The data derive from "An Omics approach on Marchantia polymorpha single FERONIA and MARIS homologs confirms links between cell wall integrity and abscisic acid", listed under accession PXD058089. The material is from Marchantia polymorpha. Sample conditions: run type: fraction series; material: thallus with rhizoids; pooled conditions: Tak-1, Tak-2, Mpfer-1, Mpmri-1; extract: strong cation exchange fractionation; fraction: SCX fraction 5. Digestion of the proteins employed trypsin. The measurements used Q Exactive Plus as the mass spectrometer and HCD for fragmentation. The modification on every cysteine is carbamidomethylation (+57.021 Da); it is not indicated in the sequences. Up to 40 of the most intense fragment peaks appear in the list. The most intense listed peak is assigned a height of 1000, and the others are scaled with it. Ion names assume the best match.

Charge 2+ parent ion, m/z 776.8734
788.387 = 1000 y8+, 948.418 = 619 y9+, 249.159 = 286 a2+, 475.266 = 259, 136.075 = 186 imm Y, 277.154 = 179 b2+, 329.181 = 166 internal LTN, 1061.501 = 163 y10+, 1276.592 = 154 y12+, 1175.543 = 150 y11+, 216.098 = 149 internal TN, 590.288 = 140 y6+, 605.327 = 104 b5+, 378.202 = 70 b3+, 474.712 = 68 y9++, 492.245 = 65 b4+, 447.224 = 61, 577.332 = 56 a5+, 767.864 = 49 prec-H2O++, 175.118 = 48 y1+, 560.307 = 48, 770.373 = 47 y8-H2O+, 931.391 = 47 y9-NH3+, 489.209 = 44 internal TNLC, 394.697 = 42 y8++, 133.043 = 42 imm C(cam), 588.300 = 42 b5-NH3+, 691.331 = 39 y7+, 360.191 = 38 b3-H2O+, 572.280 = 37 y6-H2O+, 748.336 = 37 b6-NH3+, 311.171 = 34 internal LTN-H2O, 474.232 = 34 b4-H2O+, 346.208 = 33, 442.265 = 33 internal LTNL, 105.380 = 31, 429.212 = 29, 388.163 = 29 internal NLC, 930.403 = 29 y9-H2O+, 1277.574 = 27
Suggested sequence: YLTNLCPTN(+0.98)GATAR
Confidence in the match: 98%
Chemical formula: C65H105N19O23S | Calculated monoisotopic mass: 1551.7351 Da | Intensity explained: 90% | Source protein: peroxidase (AXG93_1847s1510, A0A176VIS0) | Observed mass: 1551.732 Da | Stretches of unproven order: Y1-L2, N9-A13